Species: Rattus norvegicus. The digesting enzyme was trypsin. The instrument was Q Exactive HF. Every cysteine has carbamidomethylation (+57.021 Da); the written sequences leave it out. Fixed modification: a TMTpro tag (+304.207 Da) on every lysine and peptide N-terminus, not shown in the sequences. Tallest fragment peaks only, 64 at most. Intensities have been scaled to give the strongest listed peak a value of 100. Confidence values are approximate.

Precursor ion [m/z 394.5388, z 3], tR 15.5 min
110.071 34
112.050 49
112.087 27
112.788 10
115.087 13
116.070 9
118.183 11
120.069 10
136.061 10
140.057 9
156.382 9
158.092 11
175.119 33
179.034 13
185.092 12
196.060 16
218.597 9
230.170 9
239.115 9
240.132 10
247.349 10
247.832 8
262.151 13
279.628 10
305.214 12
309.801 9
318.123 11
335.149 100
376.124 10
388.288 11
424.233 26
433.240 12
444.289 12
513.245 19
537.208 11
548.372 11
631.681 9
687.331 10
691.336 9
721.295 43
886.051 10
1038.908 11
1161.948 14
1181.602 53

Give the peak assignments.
{"y1": 175.12, "y2": 335.15, "y4": 537.21, "y6": 721.30, "b5^2": 424.23, "y1-NH3": 158.09, "y2-NH3": 318.12, "precursor": 1181.60, "Imm-R-NH3": 112.09, "intact tag": 305.21}

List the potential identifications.
1. RPSSDCR	98%